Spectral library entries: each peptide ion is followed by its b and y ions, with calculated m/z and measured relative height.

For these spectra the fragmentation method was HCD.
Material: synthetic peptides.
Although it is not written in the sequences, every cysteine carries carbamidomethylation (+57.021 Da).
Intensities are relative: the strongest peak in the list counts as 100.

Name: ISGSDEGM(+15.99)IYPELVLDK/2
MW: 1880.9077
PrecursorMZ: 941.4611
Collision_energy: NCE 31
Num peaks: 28
147.113 12 y1
201.123 11 b2
258.145 2 b3
262.140 25 y2
345.177 3 b4
375.224 42 y3
460.204 7 b5
474.292 23 y4
587.376 16 y5
589.246 4 b6
646.268 3 b7
716.419 5 y6
793.303 11 b8
813.472 100 y7
884.919 1 y16²⁺
906.387 6 b9
976.535 58 y8
1069.451 5 b10
1089.619 24 y9
1236.654 5 y10
1293.676 16 y11
1295.546 2 b12
1408.630 1 b13
1422.719 5 y12
1507.698 1 b14
1537.745 2 y13
1624.777 1 y14
1681.799 1 y15

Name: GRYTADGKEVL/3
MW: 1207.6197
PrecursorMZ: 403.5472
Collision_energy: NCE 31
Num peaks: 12
132.102 100 y1
214.130 73 b2
377.193 33 b3
478.241 94 b4
489.736 75 b9²⁺
539.270 24 b10²⁺
545.329 30 y5
549.278 57 b5
660.356 20 y6
664.305 77 b6
721.326 57 b7
849.421 20 b8

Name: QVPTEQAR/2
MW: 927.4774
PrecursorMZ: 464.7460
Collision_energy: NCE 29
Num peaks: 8
175.119 6 y1
228.134 12 b2
351.182 59 y6²⁺
374.215 2 y3
503.257 7 y4
604.305 9 y5
683.336 1 b6
701.358 100 y6

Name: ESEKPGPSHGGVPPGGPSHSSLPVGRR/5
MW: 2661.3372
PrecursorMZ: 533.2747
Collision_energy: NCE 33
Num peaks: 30
130.085 6 y3³⁺
175.119 21 y1
217.082 6 b2
292.685 12 y5²⁺
336.861 19 y9³⁺
349.227 3 y6²⁺
365.872 4 y10³⁺
392.743 11 y7²⁺
398.223 25 y11³⁺
417.230 13 y12³⁺
436.259 40 y8²⁺
468.588 54 y14³⁺
500.939 92 y15³⁺
504.789 35 y9²⁺
532.244 5 b11²⁺
548.305 30 y10²⁺
571.272 4 b5
581.778 15 b12²⁺
584.363 6 y5
596.831 14 y11²⁺
617.663 7 y19³⁺
625.342 16 y12²⁺
630.304 21 b13²⁺
653.852 38 y13²⁺
698.031 8 y22³⁺
702.379 100 y14²⁺
730.382 7 y23³⁺
735.852 17 b16²⁺
750.905 20 y15²⁺
812.378 5 b8

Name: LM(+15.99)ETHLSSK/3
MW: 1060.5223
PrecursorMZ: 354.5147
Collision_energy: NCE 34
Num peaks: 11
147.113 100 y1
234.145 47 y2
261.127 6 b2
286.164 11 y5²⁺
314.642 4 b5²⁺
321.177 56 y3
336.687 15 y6²⁺
434.261 40 y4
571.320 31 y5
672.367 24 y6
801.410 5 y7

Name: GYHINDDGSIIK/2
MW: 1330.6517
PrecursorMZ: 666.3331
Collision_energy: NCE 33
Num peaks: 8
147.113 63 y1
260.197 32 y2
358.151 100 b3
556.291 66 y10²⁺
632.361 19 y6
861.431 56 y8
959.385 27 b9
974.515 51 y9

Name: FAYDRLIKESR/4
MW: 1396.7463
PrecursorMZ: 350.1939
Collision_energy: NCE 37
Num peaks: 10
175.119 49 y1
219.113 4 b2
262.151 100 y2
391.194 51 y3
451.283 27 y7²⁺
508.796 31 y8²⁺
519.289 50 y4
590.328 34 y9²⁺
632.373 19 y5
745.457 16 y6

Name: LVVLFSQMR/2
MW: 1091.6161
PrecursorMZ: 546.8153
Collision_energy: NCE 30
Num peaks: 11
175.119 8 y1
213.160 72 b2
261.129 2 y4²⁺
306.159 1 y2
312.228 25 b3
434.218 6 y3
521.250 27 y4
668.318 77 y5
781.403 65 y6
880.471 100 y7
979.539 7 y8

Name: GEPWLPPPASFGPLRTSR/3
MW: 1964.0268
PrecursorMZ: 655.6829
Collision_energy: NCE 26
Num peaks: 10
175.119 1 y1
187.071 1 b2
470.203 2 b4
583.287 13 b5
594.828 1 y11²⁺
643.354 3 y12²⁺
691.881 100 y13²⁺
748.423 15 y14²⁺
841.462 4 y15²⁺
889.989 3 y16²⁺

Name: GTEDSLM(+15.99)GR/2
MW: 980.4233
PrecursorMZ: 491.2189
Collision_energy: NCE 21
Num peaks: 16
159.076 41 b2
175.119 2 y1
232.140 37 y2
288.119 9 b3
290.150 2 y5²⁺
379.176 39 y3
403.146 7 b4
412.184 49 y7²⁺
462.708 15 y8²⁺
490.178 14 b5
492.260 41 y4
579.292 54 y5
603.262 7 b6
694.319 100 y6
750.297 7 b7
823.361 79 y7

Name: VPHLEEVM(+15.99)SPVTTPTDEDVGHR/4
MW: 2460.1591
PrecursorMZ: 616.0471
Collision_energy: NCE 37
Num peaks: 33
175.119 27 y1
197.128 33 b2
234.638 4 y4²⁺
238.117 3 y6³⁺
312.178 9 y2
334.187 9 b3
353.182 13 b6²⁺
369.199 45 y3
402.716 3 b7²⁺
414.186 4 y7²⁺
447.271 8 b4
464.710 4 y8²⁺
468.268 60 y4
475.232 7 y13³⁺
476.234 4 b8²⁺
513.236 79 y9²⁺
563.760 14 y10²⁺
576.314 13 b5
583.295 37 y5
663.818 3 y12²⁺
705.357 63 b6
712.337 38 y6
712.344 38 y13²⁺
804.425 52 b7
827.364 36 y7
875.422 4 b16²⁺
928.412 30 y8
951.460 10 b8
1025.465 100 y9
1038.492 10 b9
1126.512 19 y10
1227.560 30 y11
1326.628 6 y12